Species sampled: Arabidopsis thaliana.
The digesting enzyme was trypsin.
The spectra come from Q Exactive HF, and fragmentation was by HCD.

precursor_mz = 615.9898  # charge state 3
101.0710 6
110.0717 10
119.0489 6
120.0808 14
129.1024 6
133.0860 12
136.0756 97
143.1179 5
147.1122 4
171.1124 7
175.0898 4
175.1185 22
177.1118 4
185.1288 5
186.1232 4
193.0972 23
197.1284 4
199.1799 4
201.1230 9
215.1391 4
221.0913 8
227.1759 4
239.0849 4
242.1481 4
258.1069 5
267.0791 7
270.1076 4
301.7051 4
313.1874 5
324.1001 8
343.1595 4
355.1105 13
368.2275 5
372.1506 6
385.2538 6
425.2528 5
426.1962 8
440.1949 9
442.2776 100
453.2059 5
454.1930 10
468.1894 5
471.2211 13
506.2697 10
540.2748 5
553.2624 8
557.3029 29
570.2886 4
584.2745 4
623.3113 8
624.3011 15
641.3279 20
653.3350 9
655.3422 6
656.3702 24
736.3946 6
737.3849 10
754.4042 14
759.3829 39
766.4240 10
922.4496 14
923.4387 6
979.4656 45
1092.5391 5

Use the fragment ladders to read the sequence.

The precursor at m/z 615.9898 with charge 3+ has a neutral mass of 1844.948 Da.

Here is the y series, read from the C-terminus and starting from water plus a proton (19.018):
y1 175.1185: +156.1007 = R
y3 385.2538: +210.1353 = tentatively L/I + P, order unknown
y4 442.2776: +57.0238 = G
y5 557.3029: +115.0253 = D
y6 656.3702: +99.0673 = V
y7 759.3829: +103.0127 = C
y8 922.4496: +163.0667 = Y
y9 979.4656: +57.0160 = G
y10 1092.5391: +113.0735 = L/I
Final y -> MH+: 753.42 = a gap of unknown composition

b ladder, starting at 1.007 for a proton, read from the N-terminus:
b2 258.1069: +257.0996 = tentatively A + W, or C(+57.02) + P, or E + Q, order unknown
b3 372.1506: +114.0437 = N
b4 471.2211: +99.0705 = V
b5 570.2886: +99.0675 = V
b6 641.3279: +71.0393 = A
b7 754.4042: +113.0763 = L/I

From these steps alone: {257.0996}NVVALLGYCVDG{210.1353}R. Leu and Ile weigh the same, so both are written L.

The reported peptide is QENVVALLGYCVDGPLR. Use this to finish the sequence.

Gap 257.0996 -> QE (257.101)
Gap 210.1353 -> PL (210.137)
Total: 1844.945 Da calculated, 1844.948 Da from the precursor.

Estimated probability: 0.99
Fragment ions:
* 101.0710 = a1
* 136.0756 = imm. Y
* 143.1179 = int VA-CO
* 171.1124 = int VA
* 175.1185 = y1
* 185.1288 = int AL
* 193.0972 = int GY-CO
* 199.1799 = int LL-CO
* 221.0913 = int GY
* 227.1759 = int LL
* 239.0849 = int YC-CO
* 258.1069 = b2
* 267.0791 = int YC
* 270.1076 = int DGP
* 313.1874 = int NVV
* 324.1001 = int GYC
* 343.1595 = int ENV
* 368.2275 = y3-NH3
* 372.1506 = b3
* 385.2538 = y3
* 425.2528 = y4-NH3
* 442.2776 = y4
* 453.2059 = b4-H2O
* 454.1930 = b4-NH3
* 471.2211 = b4
* 540.2748 = y5-NH3
* 553.2624 = b5-NH3
* 557.3029 = y5
* 570.2886 = b5
* 623.3113 = b6-H2O
* 624.3011 = b6-NH3
* 641.3279 = b6
* 656.3702 = y6
* 736.3946 = b7-H2O
* 737.3849 = b7-NH3
* 754.4042 = b7
* 759.3829 = y7
* 922.4496 = y8
* 979.4656 = y9
* 1092.5391 = y10